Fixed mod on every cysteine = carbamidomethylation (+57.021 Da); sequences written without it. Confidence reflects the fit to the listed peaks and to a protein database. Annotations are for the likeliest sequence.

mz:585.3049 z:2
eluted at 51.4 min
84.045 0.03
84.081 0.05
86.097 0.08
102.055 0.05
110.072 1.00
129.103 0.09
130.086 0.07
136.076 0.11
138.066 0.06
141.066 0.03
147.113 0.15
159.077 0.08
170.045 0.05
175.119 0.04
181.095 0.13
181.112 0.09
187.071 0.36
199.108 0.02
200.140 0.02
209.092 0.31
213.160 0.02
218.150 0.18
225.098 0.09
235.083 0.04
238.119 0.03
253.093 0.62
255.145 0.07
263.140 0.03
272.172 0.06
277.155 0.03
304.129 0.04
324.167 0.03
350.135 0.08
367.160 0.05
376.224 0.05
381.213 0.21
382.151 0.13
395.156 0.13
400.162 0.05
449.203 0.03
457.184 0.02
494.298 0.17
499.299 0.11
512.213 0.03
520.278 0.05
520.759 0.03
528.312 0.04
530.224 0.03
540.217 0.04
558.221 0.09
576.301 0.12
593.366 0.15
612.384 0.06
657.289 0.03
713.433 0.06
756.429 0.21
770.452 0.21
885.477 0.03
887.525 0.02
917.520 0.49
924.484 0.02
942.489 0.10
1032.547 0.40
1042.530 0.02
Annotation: 175.12 is y1 +R | 272.17 is y2 +P | 499.30 is y5 +GGL | 612.38 is y6 +I | 713.43 is y7 +T | 770.45 is y8 +G | 917.52 is y9 +F | 1032.55 is y10 +D | 253.09 is b2 +HD | 400.16 is b3 +F | 457.18 is b4 +G | 255.15 is y2-17 | 235.08 is b2-18 | 382.15 is b3-18 | 540.22 is b5-18 | 225.10 is a2 | 576.30 is p-18^2 | 141.07 is int GT-18 | 159.08 is int GT | 86.10 is immonium L/I | 110.07 is immonium H
Peptide: HDFGTIGGLPR
Reliability: near certain
Other candidates: -
Chemical formula: C52H80N16O15 | Monoisotopic mass: 1168.5989 Da | Bonds covered: 8 of 10 | Protein match: Hydroxylamine reductase (hcp, A0ABX6ELZ8) | Neutral mass: 1168.595 Da | Residues whose order the peaks leave open: G7-L9
Looks chimeric with: EPGEYVLYAK (2+), giving 147.11 is y1 | 218.15 is y2 | 381.21 is y3 | 494.30 is y4 | 593.37 is y5 | 756.43 is y6 | 885.48 is y7 | 942.49 is y8

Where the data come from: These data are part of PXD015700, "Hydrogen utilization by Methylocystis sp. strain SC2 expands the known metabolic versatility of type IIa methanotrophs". The biological material was derived from Methylocystis hydrogenophila. Sample conditions: strain: SC2; material: cells. The proteins had been digested by trypsin. Instrument of acquisition: Q Exactive.